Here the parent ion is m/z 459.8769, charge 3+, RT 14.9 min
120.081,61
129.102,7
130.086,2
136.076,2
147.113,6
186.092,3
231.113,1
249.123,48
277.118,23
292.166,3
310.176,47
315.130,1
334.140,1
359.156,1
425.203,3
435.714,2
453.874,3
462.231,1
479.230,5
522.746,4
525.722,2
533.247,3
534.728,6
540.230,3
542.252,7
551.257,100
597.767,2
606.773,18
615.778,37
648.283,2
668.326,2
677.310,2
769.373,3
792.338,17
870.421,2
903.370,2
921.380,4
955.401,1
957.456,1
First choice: FEGSSTTKDDYK
Confidence in the match: 99%
Alternative assignments: none found
PTMs: none
Elemental formula: C59H88N14O24
Precursor mass error: -0.5 ppm
Observed mass: 1376.609 Da
Assigned peaks: y10++ (551.26), imm F (120.08), a2 (249.12), y2 (310.18), y11++ (615.78), b2 (277.12), y11-H2O++ (606.77), y10-H2O++ (542.25), y1-H2O (129.10), y1 (147.11), b10++ (534.73), y8++ (479.23), y9++ (522.75), precursor-H2O+++ (453.87), y6 (769.37), y4 (540.23), y3 (425.20), y2-H2O (292.17), y5 (668.33), y1-NH3 (130.09), imm Y (136.08), b10-H2O++ (525.72), y7++ (435.71), y7 (870.42), y8 (957.46), b3 (334.14), int. KDD (359.16)

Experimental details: Recorded for this sample: run type: standard. Fragmentation by HCD. Material: synthetic peptides.